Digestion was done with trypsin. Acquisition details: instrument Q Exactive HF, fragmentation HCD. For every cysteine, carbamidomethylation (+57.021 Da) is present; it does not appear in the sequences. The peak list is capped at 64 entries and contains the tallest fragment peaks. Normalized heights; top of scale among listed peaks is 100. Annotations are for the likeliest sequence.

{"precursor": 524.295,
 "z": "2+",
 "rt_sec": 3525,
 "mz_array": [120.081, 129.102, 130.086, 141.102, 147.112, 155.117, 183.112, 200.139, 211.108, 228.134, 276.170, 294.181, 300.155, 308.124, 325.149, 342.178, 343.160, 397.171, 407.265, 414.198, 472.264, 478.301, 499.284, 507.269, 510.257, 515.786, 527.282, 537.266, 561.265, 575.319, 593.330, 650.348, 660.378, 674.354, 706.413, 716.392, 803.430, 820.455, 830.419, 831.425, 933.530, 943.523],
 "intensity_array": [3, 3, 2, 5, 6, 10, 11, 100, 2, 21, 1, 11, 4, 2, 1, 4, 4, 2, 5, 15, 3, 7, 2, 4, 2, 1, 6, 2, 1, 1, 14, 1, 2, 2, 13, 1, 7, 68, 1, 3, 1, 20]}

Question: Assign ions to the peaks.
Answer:
  147.112 y1
  294.181 y2
  407.265 y3
  478.301 y4
  593.330 y5
  706.413 y6
  820.455 y7
  228.134 b2
  342.178 b3
  129.102 y1-H2O
  130.086 y1-NH3
  276.170 y2-H2O
  575.319 y5-H2O
  803.430 y7-NH3
  211.108 b2-NH3
  325.149 b3-NH3
  200.139 a2
  515.786 p-NH3(2+)
  300.155 int IDA
  343.160 int NID
  414.198 int NIDA
  120.081 F immonium

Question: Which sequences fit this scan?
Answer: NINIDALFK - very high, 99%

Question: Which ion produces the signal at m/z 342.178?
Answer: The ion b3 accounts for m/z 342.178: the first 3 residues (NIN), charge 1+.

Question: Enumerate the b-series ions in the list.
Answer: b2 and b3.